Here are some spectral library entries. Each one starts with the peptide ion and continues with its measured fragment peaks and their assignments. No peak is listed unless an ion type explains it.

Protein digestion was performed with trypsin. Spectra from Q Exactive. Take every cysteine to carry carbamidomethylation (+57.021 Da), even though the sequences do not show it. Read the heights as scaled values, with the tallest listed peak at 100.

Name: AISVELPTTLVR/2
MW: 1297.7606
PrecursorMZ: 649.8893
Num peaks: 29
157.133 49 a2
159.113 20 int(SV-CO)
175.119 18 y1
185.128 23 b2
187.107 17 int(SV)
201.123 7 int(IS)
215.139 8 int(TL)
229.118 7 int(VE)
243.133 5 int(EL)
254.149 23 b3-H2O
272.159 10 b3
300.155 3 int(PTT)
316.150 18 int(SVE)
343.713 5 y6^2
353.217 9 b4-H2O
413.238 2 int(LPTT)
429.233 5 int(ISVE)
482.260 5 b5-H2O
488.319 3 y4
500.271 5 b5
589.368 4 y5
669.391 4 y6-NH3
686.418 100 y6
799.502 40 y7
910.535 5 y8-H2O
928.544 62 y8
1027.614 14 y9
1096.636 3 y10-H2O
1114.645 56 y10
Match confidence: 99%